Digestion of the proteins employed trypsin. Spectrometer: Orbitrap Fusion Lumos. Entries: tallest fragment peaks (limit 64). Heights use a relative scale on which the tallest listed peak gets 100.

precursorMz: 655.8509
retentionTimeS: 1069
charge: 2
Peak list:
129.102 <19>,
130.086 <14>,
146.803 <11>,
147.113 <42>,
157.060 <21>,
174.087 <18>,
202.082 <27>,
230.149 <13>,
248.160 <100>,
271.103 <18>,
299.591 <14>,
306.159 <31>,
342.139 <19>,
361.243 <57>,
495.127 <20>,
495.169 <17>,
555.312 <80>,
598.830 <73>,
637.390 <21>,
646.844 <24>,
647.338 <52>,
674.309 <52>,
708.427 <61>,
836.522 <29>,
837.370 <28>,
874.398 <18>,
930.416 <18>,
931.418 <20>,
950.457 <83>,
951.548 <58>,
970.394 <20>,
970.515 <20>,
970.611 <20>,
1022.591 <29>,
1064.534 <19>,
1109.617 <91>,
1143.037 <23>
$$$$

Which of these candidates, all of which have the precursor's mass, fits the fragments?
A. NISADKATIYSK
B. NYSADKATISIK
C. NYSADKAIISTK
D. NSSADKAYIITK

(D)
Matched b and y ions: 2 for A, 2 for B, 3 for C and 15 for D.

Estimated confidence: secure, 99%
Annotation: y(2) 248.160 | y(10) 1109.617 | b(9) 950.457 | y(10) 2+ 555.312 | y(11) 2+ 598.830 | y(6) 708.427 | y(8) 951.548 | y(3) 361.243 | b(7) 674.309 | parent-NH3 2+ 647.338 | y(1) 147.113 | y(7) 836.522 | y(9) 1022.591 | b(8) 837.370 | b(2) 202.082 | parent-H2O 2+ 646.844 | y(5) 637.390 | y(1)-H2O 129.102 | b(4)-H2O 342.139 | b(3)-H2O 271.103 | a(2) 174.087 | y(1)-NH3 130.086 | y(2)-H2O 230.149